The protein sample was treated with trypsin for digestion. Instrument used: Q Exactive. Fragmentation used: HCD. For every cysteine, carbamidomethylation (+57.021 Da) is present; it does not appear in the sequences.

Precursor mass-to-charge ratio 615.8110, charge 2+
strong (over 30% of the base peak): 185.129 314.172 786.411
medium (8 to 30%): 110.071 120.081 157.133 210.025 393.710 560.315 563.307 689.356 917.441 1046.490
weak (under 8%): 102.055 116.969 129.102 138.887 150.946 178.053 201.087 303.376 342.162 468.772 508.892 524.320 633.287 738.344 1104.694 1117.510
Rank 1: LAEMPENTLGR (99%)
PTMs: none
Error: +0.0 ppm
Share of listed intensity explained: 68%
Backbone bonds with an ion: 6 of 10
Peak labels:
ion	m/z
Imm-E	102.055
a2	157.133
b2	185.129
internal AE	201.087
b3	314.172
y7^2+	393.710
y5	560.315
y6	689.356
y7	786.411
y8	917.441
y9	1046.490
y10	1117.510